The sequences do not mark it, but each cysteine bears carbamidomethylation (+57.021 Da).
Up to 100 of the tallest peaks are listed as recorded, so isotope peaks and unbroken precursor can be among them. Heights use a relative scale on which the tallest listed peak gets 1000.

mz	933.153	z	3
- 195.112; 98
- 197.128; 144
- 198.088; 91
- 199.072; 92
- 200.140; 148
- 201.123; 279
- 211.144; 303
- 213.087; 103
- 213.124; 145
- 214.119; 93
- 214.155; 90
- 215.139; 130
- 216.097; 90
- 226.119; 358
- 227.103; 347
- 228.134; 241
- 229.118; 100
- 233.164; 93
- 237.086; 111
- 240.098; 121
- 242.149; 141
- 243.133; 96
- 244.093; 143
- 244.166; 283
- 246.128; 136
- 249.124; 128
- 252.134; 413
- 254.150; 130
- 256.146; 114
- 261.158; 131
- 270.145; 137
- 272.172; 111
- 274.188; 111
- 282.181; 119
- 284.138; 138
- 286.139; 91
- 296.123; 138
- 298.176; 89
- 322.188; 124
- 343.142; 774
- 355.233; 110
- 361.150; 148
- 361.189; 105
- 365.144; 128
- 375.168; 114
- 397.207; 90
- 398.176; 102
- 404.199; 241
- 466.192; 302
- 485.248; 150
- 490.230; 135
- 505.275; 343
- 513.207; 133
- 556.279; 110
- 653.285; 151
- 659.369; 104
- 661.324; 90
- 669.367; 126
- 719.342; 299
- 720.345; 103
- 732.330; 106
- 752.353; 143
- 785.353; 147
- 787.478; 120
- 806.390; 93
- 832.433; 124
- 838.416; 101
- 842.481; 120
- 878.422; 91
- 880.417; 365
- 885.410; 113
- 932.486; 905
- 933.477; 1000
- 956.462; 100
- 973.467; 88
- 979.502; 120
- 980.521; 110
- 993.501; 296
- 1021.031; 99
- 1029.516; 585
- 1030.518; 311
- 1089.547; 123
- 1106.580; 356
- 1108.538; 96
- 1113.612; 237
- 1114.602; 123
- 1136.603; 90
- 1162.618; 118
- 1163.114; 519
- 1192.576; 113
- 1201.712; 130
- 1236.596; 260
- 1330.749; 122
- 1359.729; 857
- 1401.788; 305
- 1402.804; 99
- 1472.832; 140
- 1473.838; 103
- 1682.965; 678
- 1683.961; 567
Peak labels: 659.369 is y5, 787.478 is y6 +K, 1201.712 is y10, 1330.749 is y11 +E, 1401.788 is y12 +A, 1472.832 is y13 +A, 1682.965 is y15 +PL, 1021.031 is y18²⁺ +NDE, 1162.618 is y20²⁺ +PW, 201.123 is b2 +VT, 361.150 is b3 +C, 343.142 is b3-H2O, 1473.838 is y13 13C, 1683.961 is y15 13C
Best hit: VTCLPWNDEPLAAETSLLKEELLR
Certainty: strong
Chemical formula: C124H201N31O40S
Backbone bonds with an ion: 11 of 23
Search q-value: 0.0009
Protein match: Methylenetetrahydrofolate reductase (NADPH) (MTHFR, P42898)
Order not fixed by the main ion series: V1-T2, P5-W6, N7-E9, P10-L11, T15-L18, E20-R24

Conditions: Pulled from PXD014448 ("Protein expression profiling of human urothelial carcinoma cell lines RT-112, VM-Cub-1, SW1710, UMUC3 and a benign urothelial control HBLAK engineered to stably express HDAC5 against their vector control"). Organism of origin: Homo sapiens. Conditions of this sample: strain: UM-UC-3; material: cultured cells; genotype: HDAC5 overexpression (lentiviral); health: urothelial carcinoma; medium: DMEM GlutaMAX with 10% fetal calf serum. Enzyme: trypsin. Instrument and fragmentation method: Q Exactive, HCD.